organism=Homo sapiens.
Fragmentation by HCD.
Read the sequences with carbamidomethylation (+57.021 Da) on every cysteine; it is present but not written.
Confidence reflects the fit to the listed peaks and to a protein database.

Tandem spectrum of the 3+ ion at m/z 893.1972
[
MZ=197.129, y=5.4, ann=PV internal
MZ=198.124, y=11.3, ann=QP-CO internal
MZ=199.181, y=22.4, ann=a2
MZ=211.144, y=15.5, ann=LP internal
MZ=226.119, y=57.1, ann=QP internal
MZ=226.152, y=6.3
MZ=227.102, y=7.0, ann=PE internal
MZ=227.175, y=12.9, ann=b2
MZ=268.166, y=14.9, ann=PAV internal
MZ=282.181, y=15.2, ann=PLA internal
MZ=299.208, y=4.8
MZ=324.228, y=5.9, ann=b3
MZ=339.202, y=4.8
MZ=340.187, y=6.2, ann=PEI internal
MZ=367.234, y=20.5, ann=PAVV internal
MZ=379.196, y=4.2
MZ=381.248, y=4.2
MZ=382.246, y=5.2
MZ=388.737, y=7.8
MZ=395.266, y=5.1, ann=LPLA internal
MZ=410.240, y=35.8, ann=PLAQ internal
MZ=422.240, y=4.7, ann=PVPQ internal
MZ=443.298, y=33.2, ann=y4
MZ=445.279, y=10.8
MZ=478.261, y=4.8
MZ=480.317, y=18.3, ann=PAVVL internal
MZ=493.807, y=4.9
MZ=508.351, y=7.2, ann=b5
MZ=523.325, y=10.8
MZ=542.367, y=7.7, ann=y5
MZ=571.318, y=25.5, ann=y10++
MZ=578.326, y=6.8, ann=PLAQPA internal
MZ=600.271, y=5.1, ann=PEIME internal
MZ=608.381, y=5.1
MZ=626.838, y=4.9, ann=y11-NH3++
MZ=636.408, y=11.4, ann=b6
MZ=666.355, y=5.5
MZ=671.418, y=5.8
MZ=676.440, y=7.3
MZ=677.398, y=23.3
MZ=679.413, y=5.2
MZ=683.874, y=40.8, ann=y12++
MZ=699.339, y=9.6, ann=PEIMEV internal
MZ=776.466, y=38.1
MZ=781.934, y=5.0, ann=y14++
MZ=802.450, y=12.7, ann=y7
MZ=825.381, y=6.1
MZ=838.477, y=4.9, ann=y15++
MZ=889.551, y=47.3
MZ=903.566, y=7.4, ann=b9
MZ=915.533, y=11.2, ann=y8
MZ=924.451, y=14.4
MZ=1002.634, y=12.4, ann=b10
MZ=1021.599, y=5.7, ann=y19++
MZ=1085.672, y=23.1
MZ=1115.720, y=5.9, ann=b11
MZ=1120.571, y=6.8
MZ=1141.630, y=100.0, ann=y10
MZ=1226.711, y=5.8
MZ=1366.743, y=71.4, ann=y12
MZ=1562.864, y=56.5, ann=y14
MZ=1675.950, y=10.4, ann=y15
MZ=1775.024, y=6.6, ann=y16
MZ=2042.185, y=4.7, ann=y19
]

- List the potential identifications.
  ILPLAQPAVVLPVPQPEIMEVPKAK, high

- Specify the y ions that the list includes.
  y4, y5, y7, y8, y10, y12, y14, y15, y16 and y19.

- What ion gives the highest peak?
  The peak at m/z 1141.630 is y10: the last 10 residues (PEIMEVPKAK), charge 1+.

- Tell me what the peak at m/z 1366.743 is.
  m/z: 1366.743 | Ion: y12 | Description: the last 12 residues (PQPEIMEVPKAK), charge 1+

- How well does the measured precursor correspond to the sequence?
  The computed m/z is 893.1957; the error is therefore +1.7 ppm.